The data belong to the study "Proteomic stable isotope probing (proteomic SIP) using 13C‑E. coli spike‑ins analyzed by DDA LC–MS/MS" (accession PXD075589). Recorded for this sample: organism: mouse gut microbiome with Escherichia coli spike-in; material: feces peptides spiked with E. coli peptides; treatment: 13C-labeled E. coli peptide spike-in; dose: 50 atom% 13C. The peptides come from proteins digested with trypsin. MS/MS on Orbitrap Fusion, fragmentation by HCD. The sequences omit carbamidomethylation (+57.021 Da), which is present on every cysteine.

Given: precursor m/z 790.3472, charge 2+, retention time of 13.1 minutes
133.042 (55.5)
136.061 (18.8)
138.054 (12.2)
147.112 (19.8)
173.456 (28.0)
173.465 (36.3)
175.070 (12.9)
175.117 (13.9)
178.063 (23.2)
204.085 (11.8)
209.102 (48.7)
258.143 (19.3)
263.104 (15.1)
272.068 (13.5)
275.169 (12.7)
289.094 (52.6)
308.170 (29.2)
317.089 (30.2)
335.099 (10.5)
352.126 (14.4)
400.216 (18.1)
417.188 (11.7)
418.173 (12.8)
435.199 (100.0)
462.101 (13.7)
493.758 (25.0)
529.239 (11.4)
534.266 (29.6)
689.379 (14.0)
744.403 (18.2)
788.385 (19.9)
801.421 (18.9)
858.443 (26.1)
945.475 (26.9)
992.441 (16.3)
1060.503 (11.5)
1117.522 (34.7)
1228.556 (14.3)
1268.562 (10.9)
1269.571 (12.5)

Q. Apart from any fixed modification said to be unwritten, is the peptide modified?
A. Modifications to report: none.

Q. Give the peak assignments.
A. C(cam) immonium = 133.042; y1 = 147.112; b2 = 175.070; y2-NH3 = 258.143; y2 = 275.169; int. CQ = 289.094; b3-H2O = 317.089; b3 = 335.099; y3-H2O = 417.188; y3-NH3 = 418.173; y3 = 435.199; y4 = 534.266; y6 = 744.403; y7 = 801.421; y8 = 858.443; y9 = 945.475; y10 = 1060.503; y11 = 1117.522; y12-NH3 = 1228.556

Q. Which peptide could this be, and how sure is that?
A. SSCQGDSGGPLVCQK
Match probability: 99%

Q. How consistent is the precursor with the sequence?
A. Theoretical m/z = 790.3456, thus error = +2.0 ppm.

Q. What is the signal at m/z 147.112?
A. m/z 147.112 is assigned as y1, that is, the last residue (K), charge 1+.